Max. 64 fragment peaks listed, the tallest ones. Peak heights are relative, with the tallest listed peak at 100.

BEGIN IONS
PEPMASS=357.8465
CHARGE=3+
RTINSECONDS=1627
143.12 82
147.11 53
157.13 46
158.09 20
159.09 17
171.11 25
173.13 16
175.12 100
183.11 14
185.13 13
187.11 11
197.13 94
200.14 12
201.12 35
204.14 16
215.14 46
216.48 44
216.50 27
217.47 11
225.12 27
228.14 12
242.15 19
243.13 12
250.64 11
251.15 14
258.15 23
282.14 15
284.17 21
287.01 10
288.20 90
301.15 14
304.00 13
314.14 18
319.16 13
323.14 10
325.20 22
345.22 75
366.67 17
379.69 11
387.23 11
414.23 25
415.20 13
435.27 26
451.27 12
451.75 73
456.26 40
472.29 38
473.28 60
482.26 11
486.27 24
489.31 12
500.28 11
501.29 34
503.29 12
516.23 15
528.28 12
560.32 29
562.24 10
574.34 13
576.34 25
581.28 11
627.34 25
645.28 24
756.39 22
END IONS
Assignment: ELAIEGM(+15.99)HR
Conf.: 0.98
Modifications: oxidation on M7
Elemental formula: C44H74N14O15S
Calculated mass: 1070.5179 Da
Mass error: -0.2 ppm
Intensity explained: 18%
Cleavages seen: 5 of 8
Observed mass: 1070.518 Da
Interpreted peaks:
mz,ion
175.12,y1+
516.23,y4+
645.28,y5+
323.14,y5++
379.69,y6++
415.20,y7++
243.13,b2+
158.09,y1-NH3+
581.28,y5-CH4SO+
314.14,y5-H2O++
225.12,b2-H2O+
215.14,a2+

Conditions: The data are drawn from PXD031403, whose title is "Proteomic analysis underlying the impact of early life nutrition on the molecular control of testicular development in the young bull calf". The analysed material came from Bos taurus. Conditions of this sample: material: testes parenchyma. The proteins were cleaved with trypsin. These are HCD spectra acquired on Q Exactive.